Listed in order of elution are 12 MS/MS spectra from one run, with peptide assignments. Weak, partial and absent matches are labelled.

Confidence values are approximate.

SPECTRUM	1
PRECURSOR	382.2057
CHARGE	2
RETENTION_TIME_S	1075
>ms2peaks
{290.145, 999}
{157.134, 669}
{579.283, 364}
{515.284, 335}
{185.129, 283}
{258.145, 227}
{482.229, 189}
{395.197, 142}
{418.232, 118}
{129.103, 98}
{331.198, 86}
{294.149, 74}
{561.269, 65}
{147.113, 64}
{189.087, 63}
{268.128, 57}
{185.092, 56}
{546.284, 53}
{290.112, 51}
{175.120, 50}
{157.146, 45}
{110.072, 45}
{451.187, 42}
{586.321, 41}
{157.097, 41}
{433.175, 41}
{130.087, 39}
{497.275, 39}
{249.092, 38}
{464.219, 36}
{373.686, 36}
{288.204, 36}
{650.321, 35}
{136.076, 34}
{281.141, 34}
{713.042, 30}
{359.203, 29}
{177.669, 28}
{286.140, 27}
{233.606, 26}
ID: LAPSTM[+15.9949]K
Reliability: 99%
Other possibilities: none close
PTMs: oxidation on M6 | Elemental formula: C32H58N8O11S | Backbone bonds with an ion: 6 of 6
Peaks accounted for: 129.103 y1-H2O, 130.087 y1-NH3, 147.113 y1, 157.097 PS-CO internal, 157.134 a2, 185.092 PS internal, 185.129 b2, 189.087 ST internal, 249.092 TM[+15.9949] internal, 258.145 y5-CH4SO(2+), 268.128 PST-H2O internal, 281.141 y5-H2O(2+), 286.140 PST internal, 290.145 y5(2+), 294.149 y2, 331.198 y3-CH4SO, 395.197 y3, 418.232 y4-CH4SO, 433.175 PSTM[+15.9949] internal, 464.219 y4-H2O, 482.229 y4, 515.284 y5-CH4SO, 561.269 y5-H2O, 579.283 y5, 586.321 y6-CH4SO, 650.321 y6

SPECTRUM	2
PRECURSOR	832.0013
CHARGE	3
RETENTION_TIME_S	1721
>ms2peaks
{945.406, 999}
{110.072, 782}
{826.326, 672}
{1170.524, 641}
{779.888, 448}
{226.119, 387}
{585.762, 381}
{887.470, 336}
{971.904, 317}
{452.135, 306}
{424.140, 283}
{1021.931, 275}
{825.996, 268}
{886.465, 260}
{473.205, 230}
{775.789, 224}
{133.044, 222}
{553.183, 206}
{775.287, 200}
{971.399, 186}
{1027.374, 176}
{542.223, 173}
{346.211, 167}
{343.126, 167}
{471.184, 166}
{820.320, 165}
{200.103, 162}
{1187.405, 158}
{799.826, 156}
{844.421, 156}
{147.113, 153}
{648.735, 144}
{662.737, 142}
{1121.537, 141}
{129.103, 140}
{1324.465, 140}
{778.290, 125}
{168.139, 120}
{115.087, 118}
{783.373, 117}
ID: C[+57.0215]GN[-17.0265]HTC[+57.0215]SQVC[+57.0215]HPQPC[+57.0215]QQC[+57.0215]PR
Reliability: 40%
Other possibilities: another sequence or form, probability 60%
Peaks accounted for: 110.072 Imm-H, 133.044 a1, 226.119 PQ internal, 424.140 a4, 452.135 b4, 473.205 y7(2+), 553.183 b5, 585.762 y9(2+), 662.737 b11(2+), 775.287 b13(2+), 775.789 b13(2+) 13C, 825.996 p-H2O(3+), 826.326 p-NH3(3+), 945.406 y7, 971.399 y15(2+), 971.904 y15(2+) 13C, 1021.931 y16(2+), 1027.374 b9, 1170.524 y9, 1187.405 b10, 1324.465 b11

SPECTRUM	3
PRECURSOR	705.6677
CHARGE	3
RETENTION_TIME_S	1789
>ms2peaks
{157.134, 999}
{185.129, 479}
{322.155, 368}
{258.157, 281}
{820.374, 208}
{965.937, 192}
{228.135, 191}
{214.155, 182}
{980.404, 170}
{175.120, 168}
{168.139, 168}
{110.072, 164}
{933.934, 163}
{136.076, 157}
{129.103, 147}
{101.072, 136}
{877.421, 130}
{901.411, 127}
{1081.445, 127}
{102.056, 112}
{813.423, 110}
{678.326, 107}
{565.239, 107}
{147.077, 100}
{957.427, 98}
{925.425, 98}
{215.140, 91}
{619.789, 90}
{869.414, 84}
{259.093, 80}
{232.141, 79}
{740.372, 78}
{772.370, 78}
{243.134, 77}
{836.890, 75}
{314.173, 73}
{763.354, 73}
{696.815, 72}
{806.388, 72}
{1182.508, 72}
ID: ALEEETKNH[+57.0215]EAQIQDM[+15.9949]R
Reliability: 25%
Other possibilities: ALEEETK[+57.0215]NHEAQIQDM[+15.9949]R, probability 25%; ALEEETKNHE[+57.0215]AQIQDM[+15.9949]R, probability 20%; another sequence or form, probability 30%
Peaks accounted for (first sequence): 101.072 Imm-Q, 102.056 Imm-E, 110.072 Imm-H, 157.134 a2, 175.120 y1, 185.129 b2, 215.140 LE-CO internal, 243.134 LE internal, 258.157 y2-CH4SO, 259.093 EE internal, 314.173 b3, 322.155 y2, 565.239 y4, 619.789 b10(2+), 678.326 y5, 740.372 y12-CH4SO(2+), 772.370 y12(2+), 806.388 y6, 813.423 y7-CH4SO, 836.890 y13(2+), 869.414 y14-CH4SO(2+), 877.421 y7, 901.411 y14(2+), 933.934 y15-CH4SO(2+), 957.427 y15-NH3(2+), 965.937 y15(2+)

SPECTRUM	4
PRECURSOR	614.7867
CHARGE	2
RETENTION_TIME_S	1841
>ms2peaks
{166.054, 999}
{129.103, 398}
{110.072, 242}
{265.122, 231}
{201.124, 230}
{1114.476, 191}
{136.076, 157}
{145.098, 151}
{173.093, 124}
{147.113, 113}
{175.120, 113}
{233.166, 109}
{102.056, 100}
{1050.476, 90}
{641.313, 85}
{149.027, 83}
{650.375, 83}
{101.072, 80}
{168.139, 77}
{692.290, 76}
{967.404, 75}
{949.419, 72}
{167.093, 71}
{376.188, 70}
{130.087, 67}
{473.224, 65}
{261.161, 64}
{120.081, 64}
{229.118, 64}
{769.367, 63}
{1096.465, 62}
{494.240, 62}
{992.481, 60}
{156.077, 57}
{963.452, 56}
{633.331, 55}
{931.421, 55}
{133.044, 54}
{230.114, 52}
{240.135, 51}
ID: TAGTEQFTAM[+15.9949]R
Reliability: 90%
Other possibilities: none close
PTMs: oxidation on M10 | Elemental formula: C50H81N15O19S | Backbone bonds with an ion: 6 of 10
Peaks accounted for: 101.072 Imm-Q, 102.056 Imm-E, 120.081 Imm-F, 145.098 a2, 173.093 b2, 175.120 y1, 230.114 b3, 494.240 y4, 641.313 y5, 769.367 y6, 992.481 y9-CH4SO

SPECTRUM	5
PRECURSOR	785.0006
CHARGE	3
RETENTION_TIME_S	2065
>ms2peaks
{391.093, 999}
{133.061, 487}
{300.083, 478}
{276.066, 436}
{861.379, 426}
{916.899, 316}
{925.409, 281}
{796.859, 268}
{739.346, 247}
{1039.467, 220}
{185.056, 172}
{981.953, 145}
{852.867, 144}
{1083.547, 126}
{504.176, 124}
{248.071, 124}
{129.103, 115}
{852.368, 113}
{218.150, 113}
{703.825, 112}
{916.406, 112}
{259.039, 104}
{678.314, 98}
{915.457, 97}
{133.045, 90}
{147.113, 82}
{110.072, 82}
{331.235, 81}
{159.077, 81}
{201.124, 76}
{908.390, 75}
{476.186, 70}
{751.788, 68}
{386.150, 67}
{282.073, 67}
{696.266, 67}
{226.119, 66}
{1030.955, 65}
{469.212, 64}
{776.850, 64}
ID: DC[+57.0215]DLQEDAC[+57.0215]YNC[+57.0215]GR[+14.0157]GGHIAK
Reliability: 80%
Other possibilities: another sequence or form, probability 20%
Peaks accounted for: 110.072 Imm-H, 129.103 y1-H2O, 133.045 Imm-C(cam), 147.113 y1, 201.124 y2-NH3, 218.150 y2, 248.071 a2, 276.066 b2, 331.235 y3, 391.093 b3, 476.186 a4, 504.176 b4, 703.825 y12(2+), 739.346 y13(2+), 796.859 y14(2+), 852.368 y15-H2O(2+), 852.867 y15-NH3(2+), 861.379 y15(2+), 916.406 y16-H2O(2+), 916.899 y16-NH3(2+), 925.409 y16(2+), 981.953 y17(2+), 1030.955 y18-NH3(2+), 1039.467 y18(2+), 1083.547 y10

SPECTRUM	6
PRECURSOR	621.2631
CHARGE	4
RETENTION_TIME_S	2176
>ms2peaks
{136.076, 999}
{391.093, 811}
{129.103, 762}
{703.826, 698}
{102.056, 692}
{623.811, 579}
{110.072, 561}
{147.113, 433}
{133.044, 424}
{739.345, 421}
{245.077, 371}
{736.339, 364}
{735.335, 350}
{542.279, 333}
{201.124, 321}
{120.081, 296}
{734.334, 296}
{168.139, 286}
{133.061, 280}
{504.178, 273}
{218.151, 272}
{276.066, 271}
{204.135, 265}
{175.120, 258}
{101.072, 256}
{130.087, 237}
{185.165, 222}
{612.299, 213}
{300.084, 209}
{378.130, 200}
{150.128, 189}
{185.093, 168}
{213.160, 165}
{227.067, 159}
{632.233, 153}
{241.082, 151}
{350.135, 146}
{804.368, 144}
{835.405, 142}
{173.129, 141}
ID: DC[+57.0215]DLQEDEAC[+57.0215]YNC[+57.0215]GR[+14.0157]GGHIAK
Reliability: 80%
Other possibilities: another sequence or form, probability 20%
Peaks accounted for: 101.072 Imm-Q, 102.056 Imm-E, 110.072 Imm-H, 129.103 y1-H2O, 130.087 y1-NH3, 133.044 Imm-C(cam), 136.076 Imm-Y, 147.113 y1, 201.124 y2-NH3, 218.151 y2, 227.067 ED-H2O internal, 245.077 ED internal, 276.066 b2, 391.093 b3, 504.178 b4, 542.279 y10(2+), 623.811 y11(2+), 632.233 b5, 703.826 y12(2+), 739.345 y13(2+)

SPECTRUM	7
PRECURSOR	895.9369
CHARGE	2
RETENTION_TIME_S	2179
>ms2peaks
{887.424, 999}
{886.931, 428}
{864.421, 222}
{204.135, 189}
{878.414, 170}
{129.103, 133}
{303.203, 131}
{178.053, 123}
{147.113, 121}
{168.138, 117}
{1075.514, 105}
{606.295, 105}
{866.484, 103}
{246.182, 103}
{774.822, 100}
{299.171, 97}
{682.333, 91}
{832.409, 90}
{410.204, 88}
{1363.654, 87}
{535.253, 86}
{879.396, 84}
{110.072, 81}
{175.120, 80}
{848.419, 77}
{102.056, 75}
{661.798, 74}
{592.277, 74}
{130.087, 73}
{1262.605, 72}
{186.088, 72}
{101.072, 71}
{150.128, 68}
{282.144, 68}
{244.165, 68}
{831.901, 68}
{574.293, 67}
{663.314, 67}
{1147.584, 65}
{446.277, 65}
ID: QGLETDNK[+57.0215]ELAC[+57.0215]EVK
Reliability: 65%
Other possibilities: QGLETDNKELAC[+57.0215]E[+57.0215]VK, probability 5%; another sequence or form, probability 30%
Peaks accounted for (first sequence): 101.072 a1, 102.056 Imm-E, 129.103 y1-H2O, 130.087 y1-NH3, 147.113 y1, 186.088 b2, 246.182 y2, 282.144 b3-NH3, 299.171 b3, 410.204 b4-H2O, 535.253 y4, 574.293 y9(2+), 606.295 y5, 682.333 y11(2+), 831.901 y14(2+), 832.409 y14(2+) 13C, 848.419 y7, 886.931 p-H2O(2+), 887.424 p-NH3(2+), 1147.584 y9, 1262.605 y10, 1363.654 y11

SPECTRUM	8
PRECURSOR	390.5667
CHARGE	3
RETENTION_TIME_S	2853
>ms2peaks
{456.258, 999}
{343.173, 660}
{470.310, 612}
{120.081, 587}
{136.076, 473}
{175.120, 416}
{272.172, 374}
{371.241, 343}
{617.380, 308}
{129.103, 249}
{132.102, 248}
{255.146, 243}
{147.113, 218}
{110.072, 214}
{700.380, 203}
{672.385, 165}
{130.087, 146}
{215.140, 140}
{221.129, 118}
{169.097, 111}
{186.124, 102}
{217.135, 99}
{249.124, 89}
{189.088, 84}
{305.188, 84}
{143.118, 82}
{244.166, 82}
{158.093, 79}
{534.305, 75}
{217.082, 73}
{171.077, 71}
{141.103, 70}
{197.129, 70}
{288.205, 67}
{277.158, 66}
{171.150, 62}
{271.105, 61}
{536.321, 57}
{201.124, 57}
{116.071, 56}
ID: RGD[+14.0157]LPFVVPR
Reliability: 50%
Other possibilities: R[+14.0157]GDLPFVVPR, probability 35%
Peaks accounted for (first sequence): 120.081 Imm-F, 158.093 y1-NH3, 175.120 y1, 186.124 y3(2+), 197.129 VP internal, 255.146 y2-NH3, 272.172 y2, 277.158 b5(2+), 343.173 b3, 371.241 y3, 456.258 b4, 470.310 y4, 617.380 y5, 672.385 a6, 700.380 b6

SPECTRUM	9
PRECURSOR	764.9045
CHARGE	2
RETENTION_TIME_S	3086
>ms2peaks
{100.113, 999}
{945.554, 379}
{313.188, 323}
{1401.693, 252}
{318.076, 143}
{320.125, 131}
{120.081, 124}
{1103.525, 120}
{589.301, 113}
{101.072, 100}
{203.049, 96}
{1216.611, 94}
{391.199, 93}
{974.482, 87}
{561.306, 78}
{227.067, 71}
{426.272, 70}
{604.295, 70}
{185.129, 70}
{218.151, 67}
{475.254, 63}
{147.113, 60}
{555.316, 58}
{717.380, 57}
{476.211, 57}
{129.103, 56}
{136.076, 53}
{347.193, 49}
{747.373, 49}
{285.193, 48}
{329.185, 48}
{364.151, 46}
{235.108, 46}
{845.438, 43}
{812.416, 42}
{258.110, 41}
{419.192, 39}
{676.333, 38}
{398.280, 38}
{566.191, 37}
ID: no confident match

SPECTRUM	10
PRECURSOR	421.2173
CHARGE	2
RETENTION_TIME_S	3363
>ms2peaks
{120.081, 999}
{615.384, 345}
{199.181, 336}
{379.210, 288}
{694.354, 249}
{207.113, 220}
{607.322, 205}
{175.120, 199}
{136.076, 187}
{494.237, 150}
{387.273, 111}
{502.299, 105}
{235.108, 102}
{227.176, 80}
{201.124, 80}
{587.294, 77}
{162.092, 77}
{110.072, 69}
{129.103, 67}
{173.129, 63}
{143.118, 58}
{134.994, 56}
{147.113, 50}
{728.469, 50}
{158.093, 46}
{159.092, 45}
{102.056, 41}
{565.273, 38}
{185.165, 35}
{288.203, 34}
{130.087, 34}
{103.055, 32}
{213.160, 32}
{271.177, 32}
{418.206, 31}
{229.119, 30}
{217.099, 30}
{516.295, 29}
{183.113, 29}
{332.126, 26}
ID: FSLDGFR
Reliability: 99%
Other possibilities: none close
PTMs: none | Elemental formula: C39H56N10O11 | Backbone bonds with an ion: 5 of 6
Peaks accounted for: 120.081 Imm-F, 158.093 y1-NH3, 173.129 SL-CO internal, 175.120 y1, 183.113 SL-H2O internal, 201.124 SL internal, 207.113 a2, 217.099 b2-H2O, 229.119 LD internal, 235.108 b2, 379.210 y3, 494.237 y4, 607.322 y5, 694.354 y6

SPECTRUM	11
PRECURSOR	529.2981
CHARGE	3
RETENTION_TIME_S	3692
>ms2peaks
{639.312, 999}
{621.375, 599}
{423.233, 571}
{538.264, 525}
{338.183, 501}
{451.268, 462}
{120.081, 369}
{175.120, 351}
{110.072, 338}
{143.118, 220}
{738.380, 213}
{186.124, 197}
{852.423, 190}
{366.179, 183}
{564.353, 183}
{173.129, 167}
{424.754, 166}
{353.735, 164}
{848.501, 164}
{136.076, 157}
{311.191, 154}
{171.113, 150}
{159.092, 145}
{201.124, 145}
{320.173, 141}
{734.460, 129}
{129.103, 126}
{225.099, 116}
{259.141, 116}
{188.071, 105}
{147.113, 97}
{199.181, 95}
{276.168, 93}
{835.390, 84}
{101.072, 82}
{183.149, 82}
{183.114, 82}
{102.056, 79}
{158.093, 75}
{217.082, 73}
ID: no confident match

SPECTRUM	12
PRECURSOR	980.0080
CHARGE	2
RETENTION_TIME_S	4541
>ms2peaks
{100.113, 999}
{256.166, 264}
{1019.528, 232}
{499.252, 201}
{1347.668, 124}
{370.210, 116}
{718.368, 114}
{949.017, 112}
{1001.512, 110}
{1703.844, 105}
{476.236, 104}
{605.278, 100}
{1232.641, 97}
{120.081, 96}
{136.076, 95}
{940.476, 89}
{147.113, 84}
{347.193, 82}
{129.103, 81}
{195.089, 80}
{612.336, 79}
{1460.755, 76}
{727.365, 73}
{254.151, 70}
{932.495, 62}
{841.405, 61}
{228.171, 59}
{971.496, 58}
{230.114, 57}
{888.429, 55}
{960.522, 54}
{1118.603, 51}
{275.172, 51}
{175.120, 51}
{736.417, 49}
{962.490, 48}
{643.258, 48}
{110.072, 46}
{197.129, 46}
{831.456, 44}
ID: unassigned

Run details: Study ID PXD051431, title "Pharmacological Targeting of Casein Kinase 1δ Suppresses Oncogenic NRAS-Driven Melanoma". Species of origin: Homo sapiens. The study asks how oncogenic NRAS Q61 mutants are stabilised in melanoma and identifies CK1δ and the deubiquitinase USP46 as regulators. Tandem affinity purification coupled to mass spectrometry was used to find interactors of FLAG-S-tagged NRAS Q61R and USP46, compared with an empty vector control, in melanoma cells. Conditions of this sample: strain: SK-MEL-103; material: cells; treatment: bait: FLAG-S-NRAS Q61R; extract: tandem affinity purification (anti-FLAG then S-protein). The proteins were cleaved with trypsin. Note that the data were acquired on Q Exactive with HCD fragmentation.